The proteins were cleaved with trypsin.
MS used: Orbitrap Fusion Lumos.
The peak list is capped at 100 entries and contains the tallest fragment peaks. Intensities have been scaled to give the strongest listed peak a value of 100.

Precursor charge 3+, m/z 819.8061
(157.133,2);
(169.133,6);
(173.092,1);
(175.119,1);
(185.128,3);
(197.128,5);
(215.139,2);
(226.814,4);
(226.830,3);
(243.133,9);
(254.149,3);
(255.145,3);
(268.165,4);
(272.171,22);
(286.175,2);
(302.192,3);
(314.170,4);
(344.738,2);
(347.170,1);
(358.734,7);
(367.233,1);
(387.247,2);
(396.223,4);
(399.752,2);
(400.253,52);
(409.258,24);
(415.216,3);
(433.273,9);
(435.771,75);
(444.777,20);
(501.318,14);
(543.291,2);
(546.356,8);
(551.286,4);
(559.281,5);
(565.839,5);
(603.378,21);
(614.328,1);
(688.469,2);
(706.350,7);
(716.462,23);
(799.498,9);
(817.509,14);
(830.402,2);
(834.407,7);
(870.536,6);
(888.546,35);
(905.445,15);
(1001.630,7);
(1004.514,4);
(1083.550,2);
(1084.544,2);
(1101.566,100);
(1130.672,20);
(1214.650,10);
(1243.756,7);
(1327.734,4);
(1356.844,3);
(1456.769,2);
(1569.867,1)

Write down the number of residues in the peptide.
It contains 20 residues.

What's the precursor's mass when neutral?
2456.396 Da. Working: subtract the proton mass 1.00728 from the m/z, then multiply by 3.

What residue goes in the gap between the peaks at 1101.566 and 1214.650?
A difference of 113.084 is observed; it matches leucine or isoleucine (L/I), residue mass 113.084.

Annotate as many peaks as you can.
y1 (175.119) | y2 (272.171) | y5 (559.281) | y6 (706.350) | y7 (834.407) | y8 (905.445) | y9 (1004.514) | y10 (1101.566) | y10^2 (551.286) | y11 (1214.650) | y12 (1327.734) | y13 (1456.769) | y14 (1569.867) | b1 (433.273) | b2 (546.356) | b3 (603.378) | b4 (716.462) | b5 (817.509) | b6 (888.546) | b7 (1001.630) | b8 (1130.672) | b9 (1243.756) | b10 (1356.844) | y2-17 (255.145) | y10-18 (1083.550) | y10-17 (1084.544) | b5-18 (799.498) | b6-18 (870.536) | a4 (688.469) | int. AL-28 (157.133) | int. PV-28 (169.133) | int. TA (173.092) | int. AL (185.128) | int. PV (197.128) | int. IT (215.139) | int. LE (243.133) | int. PVA (268.165) | int. ITA (286.175) | int. ALE (314.170) | int. AQF (347.170) | int. PVAQ (396.223) | int. TALE (415.216) | int. PVAQF (543.291) | int. PVAQFA (614.328)

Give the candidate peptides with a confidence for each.
[TMTpro]-QLGITALELLPVAQFASEPR
Match probability: 0.99

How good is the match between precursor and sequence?
Using the theoretical m/z of 819.8061, one obtains an error of 0.0 ppm.

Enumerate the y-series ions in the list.
y1, y2, y5, y6, y7, y8, y9, y10, y11, y12, y13 and y14.